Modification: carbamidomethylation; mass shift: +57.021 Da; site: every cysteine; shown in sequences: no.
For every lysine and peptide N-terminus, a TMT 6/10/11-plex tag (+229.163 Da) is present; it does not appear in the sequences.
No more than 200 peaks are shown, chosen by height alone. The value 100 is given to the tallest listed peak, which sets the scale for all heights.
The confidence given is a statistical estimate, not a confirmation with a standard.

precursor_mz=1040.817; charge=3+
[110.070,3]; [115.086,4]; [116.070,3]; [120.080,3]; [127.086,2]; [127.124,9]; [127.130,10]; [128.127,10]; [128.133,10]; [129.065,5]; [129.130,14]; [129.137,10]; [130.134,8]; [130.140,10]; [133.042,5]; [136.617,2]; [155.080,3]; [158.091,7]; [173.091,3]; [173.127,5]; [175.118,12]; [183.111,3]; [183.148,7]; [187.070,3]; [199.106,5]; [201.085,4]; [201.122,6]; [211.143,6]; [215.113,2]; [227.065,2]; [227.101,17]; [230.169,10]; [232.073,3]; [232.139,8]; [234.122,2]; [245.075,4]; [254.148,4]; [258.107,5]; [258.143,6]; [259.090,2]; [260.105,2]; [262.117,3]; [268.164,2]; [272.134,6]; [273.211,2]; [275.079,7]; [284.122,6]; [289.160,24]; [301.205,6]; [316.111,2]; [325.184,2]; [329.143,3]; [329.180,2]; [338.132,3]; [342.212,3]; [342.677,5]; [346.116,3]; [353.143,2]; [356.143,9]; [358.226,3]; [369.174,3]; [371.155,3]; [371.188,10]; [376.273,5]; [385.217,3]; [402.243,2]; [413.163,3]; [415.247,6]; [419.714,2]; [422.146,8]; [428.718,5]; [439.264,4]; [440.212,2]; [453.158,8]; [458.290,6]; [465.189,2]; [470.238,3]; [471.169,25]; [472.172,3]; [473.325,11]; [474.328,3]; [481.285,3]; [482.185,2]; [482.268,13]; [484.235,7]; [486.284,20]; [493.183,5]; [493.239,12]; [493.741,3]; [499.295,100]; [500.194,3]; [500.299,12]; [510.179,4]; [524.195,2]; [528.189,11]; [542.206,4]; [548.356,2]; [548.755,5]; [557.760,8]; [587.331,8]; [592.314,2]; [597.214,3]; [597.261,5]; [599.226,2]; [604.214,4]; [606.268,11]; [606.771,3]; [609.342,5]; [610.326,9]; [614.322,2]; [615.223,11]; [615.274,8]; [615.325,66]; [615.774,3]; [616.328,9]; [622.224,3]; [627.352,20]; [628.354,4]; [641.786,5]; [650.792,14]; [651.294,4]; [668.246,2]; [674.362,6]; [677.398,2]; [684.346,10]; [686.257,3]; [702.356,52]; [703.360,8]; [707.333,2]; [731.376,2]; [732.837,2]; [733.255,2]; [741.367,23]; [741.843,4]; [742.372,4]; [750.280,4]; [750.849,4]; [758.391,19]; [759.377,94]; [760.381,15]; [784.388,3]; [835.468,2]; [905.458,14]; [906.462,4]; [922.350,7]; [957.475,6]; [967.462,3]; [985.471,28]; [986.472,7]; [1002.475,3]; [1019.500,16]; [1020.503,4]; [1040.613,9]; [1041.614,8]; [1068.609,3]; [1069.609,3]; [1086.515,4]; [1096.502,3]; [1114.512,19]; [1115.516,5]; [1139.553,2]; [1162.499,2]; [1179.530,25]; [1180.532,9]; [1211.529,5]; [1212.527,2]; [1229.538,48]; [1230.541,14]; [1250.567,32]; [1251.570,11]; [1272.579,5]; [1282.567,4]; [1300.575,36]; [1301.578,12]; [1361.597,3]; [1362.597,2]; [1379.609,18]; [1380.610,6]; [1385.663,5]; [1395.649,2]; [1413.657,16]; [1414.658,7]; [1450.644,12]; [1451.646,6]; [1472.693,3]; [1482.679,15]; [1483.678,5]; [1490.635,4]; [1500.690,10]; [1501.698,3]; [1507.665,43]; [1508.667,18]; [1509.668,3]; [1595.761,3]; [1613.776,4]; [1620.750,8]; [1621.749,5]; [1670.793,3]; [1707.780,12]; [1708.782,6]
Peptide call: AGGAESGPEEDALSLGAEACNFMQPLGGR - 99%
Modifications: only the fixed ones
Chemical formula: C127[13C]4H207N36[15N]O47S2
Calculated mass: 3119.4491 Da
Matched intensity: 84%
Backbone bonds with an ion: 27 of 28
Assignments: y1 = 175.118, y2 = 232.139, y3 = 289.160, y4 = 402.243, y5 = 499.295, y6 = 627.352, y7 = 758.391, y8 = 905.458, y9 = 1019.500, y10 = 1179.530, y11 = 1250.567, y12 = 1379.609, y13 = 1450.644, y14 = 1507.665, y15 = 1620.750, y16 = 1707.780, b1 = 301.205, b2 = 358.226, b3 = 415.247, b4 = 486.284, b5 = 615.325, b6 = 702.356, b7 = 759.377, b9 = 985.471, b10 = 1114.512, b11 = 1229.538, b12 = 1300.575, b13 = 1413.657, b14 = 1500.690, b15 = 1613.776, b16 = 1670.793, y1-NH3 = 158.091, y2-NH3 = 215.113, y3-NH3 = 272.134, y4-NH3 = 385.217, y5-NH3 = 482.268, y6-NH3 = 610.326, y7-NH3++ = 371.188, y9-NH3 = 1002.475, y10-NH3 = 1162.499, y12-H2O = 1361.597, y14-NH3 = 1490.635, b6-H2O = 684.346, b7-H2O = 741.367, b9-H2O = 967.462, b10-H2O = 1096.502, b11-H2O = 1211.529, b12-H2O = 1282.567, b13-H2O = 1395.649, b14-H2O = 1482.679, b15-H2O = 1595.761, a1 = 273.211, a4 = 458.290, a5 = 587.331, a6 = 674.362, a9 = 957.475, a10 = 1086.515, a12 = 1272.579, a13 = 1385.663, a14 = 1472.693, GP-CO internal = 127.086, GA internal = 129.065, GP internal = 155.080, AE-CO internal = 173.091, LS-CO internal = 173.127, LS-H2O internal = 183.111, PL-CO internal = 183.148, DA internal = 187.070, PE-CO internal = 199.106, AE internal = 201.085, LS internal = 201.122, PL internal = 211.143, ED-H2O internal = 227.065, PE internal = 227.101, AC internal = 232.073, NF-CO internal = 234.122, ED internal = 245.075, GAE internal = 258.107, SLG internal = 258.143, EE internal = 259.090, MQ internal = 260.105, NF internal = 262.117, PLG internal = 268.164, CN internal = 275.079, GPE internal = 284.122, EDA internal = 316.111, PLGG internal = 325.184, GAEA internal = 329.143, SLGA internal = 329.180, PEE-H2O internal = 338.132, ACN internal = 346.116, PEE internal = 356.143, ESGP internal = 371.155, GPEE internal = 413.163, CNF internal = 422.146, MQPL internal = 470.238, PEED internal = 471.169, ACNF internal = 493.183, PEEDA internal = 542.206, imm F = 120.080, imm C(cam) = 133.042, cleaved tag = 230.169, reporter = 127.124, reporter = 127.130, reporter = 128.127, reporter = 128.133, reporter = 129.130, reporter = 129.137, reporter = 130.134, reporter = 130.140, PEED internal isotope = 472.172, y5 isotope = 500.299, b5 isotope = 616.328, y6 isotope = 628.354, b6 isotope = 703.360, b7-H2O isotope = 742.372, b7 isotope = 760.381, y8 isotope = 906.462, b9 isotope = 986.472, y9 isotope = 1020.503, b10 isotope = 1115.516, y10 isotope = 1180.532, b11-H2O isotope = 1212.527, b11 isotope = 1230.541, y11 isotope = 1251.570, b12 isotope = 1301.578, y12-H2O isotope = 1362.597, y12 isotope = 1380.610, b13 isotope = 1414.658, y13 isotope = 1451.646, b14-H2O isotope = 1483.678, b14 isotope = 1501.698, y14 isotope = 1508.667, y14 2nd isotope = 1509.668, y15 isotope = 1621.749, y16 isotope = 1708.782

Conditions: The digest was prepared with trypsin. Note that fragmentation was by HCD.